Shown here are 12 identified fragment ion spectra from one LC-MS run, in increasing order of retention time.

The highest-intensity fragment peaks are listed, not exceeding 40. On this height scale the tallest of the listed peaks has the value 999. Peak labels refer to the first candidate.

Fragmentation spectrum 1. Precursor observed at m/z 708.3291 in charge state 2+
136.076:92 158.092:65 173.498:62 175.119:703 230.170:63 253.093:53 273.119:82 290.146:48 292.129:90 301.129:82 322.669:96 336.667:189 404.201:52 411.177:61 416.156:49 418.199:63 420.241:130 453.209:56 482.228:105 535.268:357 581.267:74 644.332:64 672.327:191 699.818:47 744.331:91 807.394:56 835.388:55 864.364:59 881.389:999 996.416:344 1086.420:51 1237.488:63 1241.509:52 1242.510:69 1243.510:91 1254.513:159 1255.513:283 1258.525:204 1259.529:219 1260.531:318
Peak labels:
| m/z | ion |
|---|---|
| 175.119 | y1+ |
| 290.146 | y2+ |
| 453.209 | y3+ |
| 581.267 | y4+ |
| 744.331 | y5+ |
| 881.389 | y6+ |
| 996.416 | y7+ |
| 420.241 | b1+ |
| 535.268 | b2+ |
| 672.327 | b3+ |
| 835.388 | b4+ |
| 418.199 | b4++ |
| 482.228 | b5++ |
| 158.092 | y1-NH3+ |
| 273.119 | y2-NH3+ |
| 864.364 | y6-NH3+ |
| 644.332 | a3+ |
| 807.394 | a4+ |
| 699.818 | p-NH3++ |
| 253.093 | int DH |
| 292.129 | int YQ |
| 301.129 | int HY |
| 416.156 | int DHY |
| 136.076 | imm(Y) |
Leading candidate: [TMTpro]-DDHYQYDR (99%)
Molecular formula: C55[13C]7H87N15[15N]2O21 | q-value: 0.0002 | Order not shown by the fragments: none

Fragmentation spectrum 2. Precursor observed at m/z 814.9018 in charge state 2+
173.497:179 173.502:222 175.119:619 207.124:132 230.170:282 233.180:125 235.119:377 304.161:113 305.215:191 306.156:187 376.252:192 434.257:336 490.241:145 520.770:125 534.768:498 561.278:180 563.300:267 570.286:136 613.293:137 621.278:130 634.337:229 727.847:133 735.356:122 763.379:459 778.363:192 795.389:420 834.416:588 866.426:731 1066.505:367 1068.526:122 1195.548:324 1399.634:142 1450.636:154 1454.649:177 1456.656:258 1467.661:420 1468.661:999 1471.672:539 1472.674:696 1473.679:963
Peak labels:
| m/z | ion |
|---|---|
| 175.119 | y1+ |
| 304.161 | y2+ |
| 490.241 | y3+ |
| 561.278 | y4+ |
| 795.389 | y6+ |
| 866.426 | y7+ |
| 1066.505 | y9+ |
| 1195.548 | y10+ |
| 434.257 | b1+ |
| 563.300 | b2+ |
| 634.337 | b3+ |
| 763.379 | b4+ |
| 834.416 | b5+ |
| 1068.526 | b7+ |
| 534.768 | b7++ |
| 570.286 | b8++ |
| 727.847 | b10++ |
| 778.363 | y6-NH3+ |
| 207.124 | int PH-CO |
| 235.119 | int PH |
| 306.156 | int APH |
| 621.278 | int PHAWE |
| 305.215 | cleaved tag |
Leading candidate: [TMTpro]-EEAEAPHAWER (99%)
Molecular formula: C65[13C]7H106N18[15N]2O23 | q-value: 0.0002 | Order not shown by the fragments: P6-H7

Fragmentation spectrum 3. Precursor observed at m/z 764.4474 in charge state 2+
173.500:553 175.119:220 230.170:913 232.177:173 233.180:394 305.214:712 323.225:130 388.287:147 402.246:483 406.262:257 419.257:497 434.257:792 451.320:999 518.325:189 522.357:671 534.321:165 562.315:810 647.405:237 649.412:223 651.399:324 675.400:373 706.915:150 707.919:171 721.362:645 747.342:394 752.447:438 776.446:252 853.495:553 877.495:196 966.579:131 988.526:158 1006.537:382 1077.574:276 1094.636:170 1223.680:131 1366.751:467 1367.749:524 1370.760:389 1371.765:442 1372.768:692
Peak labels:
| m/z | ion |
|---|---|
| 451.320 | y1+ |
| 522.357 | y2+ |
| 651.399 | y3+ |
| 752.447 | y4+ |
| 853.495 | y5+ |
| 966.579 | y6+ |
| 1094.636 | y7+ |
| 434.257 | b1+ |
| 562.315 | b2+ |
| 675.400 | b3+ |
| 776.446 | b4+ |
| 877.495 | b5+ |
| 1006.537 | b6+ |
| 1077.574 | b7+ |
| 988.526 | b6-H2O+ |
| 406.262 | a1+ |
| 534.321 | a2+ |
| 647.405 | a3+ |
| 305.214 | cleaved tag |
Leading candidate: [TMTpro]-EQLTTEAK[TMTpro] (99%)
Molecular formula: C54[13C]14H116N12[15N]4O22 | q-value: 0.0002 | Order not shown by the fragments: none

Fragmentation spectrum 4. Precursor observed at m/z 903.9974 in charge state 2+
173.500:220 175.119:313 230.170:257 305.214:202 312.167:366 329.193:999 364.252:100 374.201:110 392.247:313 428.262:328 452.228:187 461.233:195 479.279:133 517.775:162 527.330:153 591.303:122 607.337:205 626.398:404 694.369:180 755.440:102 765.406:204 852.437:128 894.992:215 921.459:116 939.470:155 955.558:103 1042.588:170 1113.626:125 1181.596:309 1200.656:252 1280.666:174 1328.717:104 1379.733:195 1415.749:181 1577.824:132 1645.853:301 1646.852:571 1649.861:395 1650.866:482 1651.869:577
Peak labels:
| m/z | ion |
|---|---|
| 175.119 | y1+ |
| 329.193 | y3+ |
| 428.262 | y4+ |
| 527.330 | y5+ |
| 626.398 | y6+ |
| 755.440 | y7+ |
| 955.558 | y9+ |
| 1042.588 | y10+ |
| 1113.626 | y11+ |
| 1200.656 | y12+ |
| 1328.717 | y13+ |
| 1415.749 | y14+ |
| 392.247 | b1+ |
| 479.279 | b2+ |
| 607.337 | b3+ |
| 694.369 | b4+ |
| 765.406 | b5+ |
| 852.437 | b6+ |
| 939.470 | b7+ |
| 1181.596 | b9+ |
| 1280.666 | b10+ |
| 1379.733 | b11+ |
| 312.167 | y3-NH3+ |
| 921.459 | b7-H2O+ |
| 364.252 | a1+ |
| 894.992 | p-H2O++ |
| 305.214 | cleaved tag |
Leading candidate: [TMTpro]-SSQSASSLEVVVPGR (99%)
Molecular formula: C70[13C]7H132N20[15N]2O27 | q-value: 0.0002 | Order not shown by the fragments: P13-G14

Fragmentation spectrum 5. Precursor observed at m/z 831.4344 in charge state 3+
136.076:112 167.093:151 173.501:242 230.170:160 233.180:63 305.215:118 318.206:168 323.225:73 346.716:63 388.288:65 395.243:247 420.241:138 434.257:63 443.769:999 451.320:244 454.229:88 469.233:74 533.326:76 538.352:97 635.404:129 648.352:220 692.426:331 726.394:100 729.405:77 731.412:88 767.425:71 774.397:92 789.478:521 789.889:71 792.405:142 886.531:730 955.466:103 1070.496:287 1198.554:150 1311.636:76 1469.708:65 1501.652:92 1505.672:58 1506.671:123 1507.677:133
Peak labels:
| m/z | ion |
|---|---|
| 451.320 | y1+ |
| 538.352 | y2+ |
| 635.404 | y3+ |
| 318.206 | y3++ |
| 692.426 | y4+ |
| 346.716 | y4++ |
| 789.478 | y5+ |
| 395.243 | y5++ |
| 886.531 | y6+ |
| 443.769 | y6++ |
| 420.241 | b1+ |
| 533.326 | b2+ |
| 648.352 | b3+ |
| 792.405 | b5+ |
| 955.466 | b6+ |
| 1070.496 | b7+ |
| 1198.554 | b8+ |
| 1311.636 | b9+ |
| 1469.708 | b11+ |
| 774.397 | b5-H2O+ |
| 136.076 | imm(Y) |
| 305.215 | cleaved tag |
Leading candidate: [TMTpro]-DLDGSYDQLTGHPPGPSK[TMTpro] (99%)
Molecular formula: C97[13C]14H172N24[15N]4O36 | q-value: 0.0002 | Order not shown by the fragments: G4-S5, T10-G11

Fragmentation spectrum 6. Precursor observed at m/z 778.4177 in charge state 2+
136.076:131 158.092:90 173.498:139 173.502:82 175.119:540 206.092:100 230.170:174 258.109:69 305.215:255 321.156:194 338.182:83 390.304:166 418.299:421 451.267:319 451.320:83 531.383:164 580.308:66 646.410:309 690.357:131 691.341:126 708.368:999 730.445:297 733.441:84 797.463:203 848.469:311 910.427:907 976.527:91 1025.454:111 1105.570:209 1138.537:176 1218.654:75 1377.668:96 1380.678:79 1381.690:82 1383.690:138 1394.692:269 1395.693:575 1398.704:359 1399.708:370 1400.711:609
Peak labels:
| m/z | ion |
|---|---|
| 175.119 | y1+ |
| 338.182 | y2+ |
| 451.267 | y3+ |
| 580.308 | y4+ |
| 708.368 | y5+ |
| 910.427 | y7+ |
| 1025.454 | y8+ |
| 1138.537 | y9+ |
| 418.299 | b1+ |
| 531.383 | b2+ |
| 646.410 | b3+ |
| 733.441 | b4+ |
| 848.469 | b5+ |
| 976.527 | b6+ |
| 1105.570 | b7+ |
| 1218.654 | b8+ |
| 158.092 | y1-NH3+ |
| 321.156 | y2-NH3+ |
| 690.357 | y5-H2O+ |
| 691.341 | y5-NH3+ |
| 390.304 | a1+ |
| 258.109 | int QE |
| 136.076 | imm(Y) |
| 305.215 | cleaved tag |
Leading candidate: [TMTpro]-LLDSDQELYR (99%)
Molecular formula: C62[13C]7H111N15[15N]2O23 | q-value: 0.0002 | Order not shown by the fragments: none

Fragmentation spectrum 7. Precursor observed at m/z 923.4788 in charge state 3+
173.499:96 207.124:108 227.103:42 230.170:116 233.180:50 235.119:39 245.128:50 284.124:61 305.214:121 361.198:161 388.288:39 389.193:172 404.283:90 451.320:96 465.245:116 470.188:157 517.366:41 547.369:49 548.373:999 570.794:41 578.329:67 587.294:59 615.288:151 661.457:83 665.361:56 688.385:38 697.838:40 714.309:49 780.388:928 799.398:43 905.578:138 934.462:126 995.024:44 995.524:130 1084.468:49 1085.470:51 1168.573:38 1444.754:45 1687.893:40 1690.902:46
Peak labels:
| m/z | ion |
|---|---|
| 451.320 | y1+ |
| 548.373 | y2+ |
| 661.457 | y3+ |
| 905.578 | y5+ |
| 995.024 | y16++ |
| 465.245 | b1+ |
| 578.329 | b2+ |
| 665.361 | b3+ |
| 780.388 | b4+ |
| 934.462 | b6+ |
| 1168.573 | b8+ |
| 697.838 | b10++ |
| 207.124 | int PH-CO |
| 227.103 | int PE |
| 235.119 | int PH |
| 245.128 | int PF |
| 284.124 | int EPG |
| 389.193 | int PGPH |
| 470.188 | int PGEGE |
| 615.288 | int PGPHPE |
| 305.214 | cleaved tag |
Leading candidate: [TMTpro]-C[Carbamidomethyl]LSDPGPHPEPGEGEPFIPK[TMTpro] (99%)
Molecular formula: C112[13C]14H192N26[15N]4O37S | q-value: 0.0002 | Order not shown by the fragments: P5-G6, P7-H8, P9-E10, P11-E15, P16-F17

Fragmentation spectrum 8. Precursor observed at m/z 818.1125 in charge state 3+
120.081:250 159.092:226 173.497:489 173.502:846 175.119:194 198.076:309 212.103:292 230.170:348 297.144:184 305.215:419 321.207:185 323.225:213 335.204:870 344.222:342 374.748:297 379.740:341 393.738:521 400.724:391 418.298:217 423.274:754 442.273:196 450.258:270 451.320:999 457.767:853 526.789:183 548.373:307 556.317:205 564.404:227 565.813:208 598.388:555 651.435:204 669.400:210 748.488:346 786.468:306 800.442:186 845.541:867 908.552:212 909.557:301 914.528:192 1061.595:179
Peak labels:
| m/z | ion |
|---|---|
| 451.320 | y1+ |
| 598.388 | y2+ |
| 908.552 | y5+ |
| 442.273 | b1+ |
| 556.317 | b2+ |
| 669.400 | b3+ |
| 335.204 | b3++ |
| 800.442 | b4+ |
| 400.724 | b4++ |
| 450.258 | b5++ |
| 120.081 | imm(F) |
| 159.092 | imm(W) |
| 305.215 | cleaved tag |
Leading candidate: [TMTpro]-HNIMVSTEWAAPNVFK[TMTpro] (99%)
Molecular formula: C100[13C]14H176N24[15N]4O29S | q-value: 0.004 | Order not shown by the fragments: S6-A11, P12-V14

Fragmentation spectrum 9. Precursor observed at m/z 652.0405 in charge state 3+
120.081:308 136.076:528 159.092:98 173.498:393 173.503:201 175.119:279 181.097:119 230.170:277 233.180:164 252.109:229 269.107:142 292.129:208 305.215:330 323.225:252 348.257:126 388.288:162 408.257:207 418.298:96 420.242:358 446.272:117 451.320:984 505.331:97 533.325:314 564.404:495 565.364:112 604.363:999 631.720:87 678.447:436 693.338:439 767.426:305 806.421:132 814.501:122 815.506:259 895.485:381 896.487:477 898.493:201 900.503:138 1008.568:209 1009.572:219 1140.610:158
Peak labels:
| m/z | ion |
|---|---|
| 451.320 | y1+ |
| 564.404 | y2+ |
| 678.447 | y3+ |
| 815.506 | y4+ |
| 408.257 | y4++ |
| 420.242 | b1+ |
| 533.325 | b2+ |
| 604.363 | b3+ |
| 767.426 | b4+ |
| 895.485 | b5+ |
| 1008.568 | b6+ |
| 505.331 | a2+ |
| 252.109 | int HN |
| 269.107 | int MH |
| 292.129 | int YQ |
| 136.076 | imm(Y) |
| 305.215 | cleaved tag |
| 1009.572 | b6+ M+1 |
Leading candidate: [TMTpro]-DIAYQLMHNIK[TMTpro] (99%)
Molecular formula: C76[13C]14H146N18[15N]4O23S | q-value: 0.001 | Order not shown by the fragments: none

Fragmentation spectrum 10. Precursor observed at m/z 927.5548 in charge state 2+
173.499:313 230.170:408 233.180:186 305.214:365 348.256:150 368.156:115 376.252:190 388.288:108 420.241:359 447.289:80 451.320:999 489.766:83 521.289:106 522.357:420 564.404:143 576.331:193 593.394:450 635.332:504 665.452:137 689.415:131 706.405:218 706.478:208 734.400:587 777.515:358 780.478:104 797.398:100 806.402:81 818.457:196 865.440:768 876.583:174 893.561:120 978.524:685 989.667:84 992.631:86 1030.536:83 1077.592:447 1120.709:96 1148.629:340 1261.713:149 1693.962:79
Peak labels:
| m/z | ion |
|---|---|
| 451.320 | y1+ |
| 522.357 | y2+ |
| 593.394 | y3+ |
| 706.478 | y4+ |
| 777.515 | y5+ |
| 876.583 | y6+ |
| 989.667 | y7+ |
| 1120.709 | y8+ |
| 420.241 | b1+ |
| 521.289 | b2+ |
| 635.332 | b3+ |
| 734.400 | b4+ |
| 865.440 | b5+ |
| 978.524 | b6+ |
| 1077.592 | b7+ |
| 1148.629 | b8+ |
| 1261.713 | b9+ |
| 706.405 | a4+ |
| 305.214 | cleaved tag |
Leading candidate: [TMTpro]-DTNVMLVALAAK[TMTpro] (99%)
Molecular formula: C70[13C]14H146N16[15N]4O23S | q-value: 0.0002 | Order not shown by the fragments: none

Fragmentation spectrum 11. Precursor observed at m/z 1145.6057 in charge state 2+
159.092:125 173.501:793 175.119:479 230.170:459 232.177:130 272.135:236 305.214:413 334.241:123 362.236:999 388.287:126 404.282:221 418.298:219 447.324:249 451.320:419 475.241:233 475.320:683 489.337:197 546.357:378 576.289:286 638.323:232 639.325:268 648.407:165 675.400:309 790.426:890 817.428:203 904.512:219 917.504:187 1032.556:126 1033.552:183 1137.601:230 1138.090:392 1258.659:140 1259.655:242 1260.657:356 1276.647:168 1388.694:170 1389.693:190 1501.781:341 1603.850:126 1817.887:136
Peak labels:
| m/z | ion |
|---|---|
| 175.119 | y1+ |
| 475.241 | y3+ |
| 576.289 | y4+ |
| 817.428 | y6+ |
| 1258.659 | y10+ |
| 362.236 | b1+ |
| 475.320 | b2+ |
| 546.357 | b3+ |
| 675.400 | b4+ |
| 790.426 | b5+ |
| 1032.556 | b7+ |
| 272.135 | y2-NH3+ |
| 334.241 | a1+ |
| 447.324 | a2+ |
| 159.092 | imm(W) |
| 305.214 | cleaved tag |
Leading candidate: [TMTpro]-GLAEDIENEVVQITWNR (99%)
Molecular formula: C94[13C]7H161N25[15N]2O33 | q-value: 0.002 | Order not shown by the fragments: I6-E7, N8-V11, Q12-I13, W15-N16

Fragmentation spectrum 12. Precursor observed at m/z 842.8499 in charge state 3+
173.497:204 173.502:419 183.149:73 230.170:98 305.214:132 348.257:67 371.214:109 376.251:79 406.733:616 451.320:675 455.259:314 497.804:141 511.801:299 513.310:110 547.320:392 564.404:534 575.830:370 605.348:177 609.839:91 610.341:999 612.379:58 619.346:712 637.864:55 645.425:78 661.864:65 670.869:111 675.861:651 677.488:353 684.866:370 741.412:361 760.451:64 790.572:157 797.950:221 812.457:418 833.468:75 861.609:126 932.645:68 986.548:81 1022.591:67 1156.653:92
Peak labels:
| m/z | ion |
|---|---|
| 451.320 | y1+ |
| 564.404 | y2+ |
| 677.488 | y3+ |
| 790.572 | y4+ |
| 861.609 | y5+ |
| 932.645 | y6+ |
| 645.425 | y9++ |
| 376.251 | b1+ |
| 513.310 | b2+ |
| 612.379 | b3+ |
| 371.214 | b4++ |
| 812.457 | b5+ |
| 406.733 | b5++ |
| 455.259 | b6++ |
| 1022.591 | b7+ |
| 511.801 | b7++ |
| 547.320 | b8++ |
| 575.830 | b9++ |
| 619.346 | b10++ |
| 684.866 | b11++ |
| 797.950 | b13++ |
| 833.468 | b14++ |
| 610.341 | b10-H2O++ |
| 675.861 | b11-H2O++ |
| 348.257 | a1+ |
| 305.214 | cleaved tag |
Leading candidate: [TMTpro]-AHVEAPIAGSMILAAILLK[TMTpro] (99%)
Molecular formula: C104[13C]14H202N24[15N]4O29S | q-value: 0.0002 | Order not shown by the fragments: none

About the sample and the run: The sample was sourced from Rattus norvegicus. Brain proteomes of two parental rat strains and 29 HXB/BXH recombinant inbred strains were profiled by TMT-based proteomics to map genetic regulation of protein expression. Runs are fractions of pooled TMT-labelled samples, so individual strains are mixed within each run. Proteolysis was carried out with trypsin. Fragmentation by HCD; spectra measured on Orbitrap Fusion.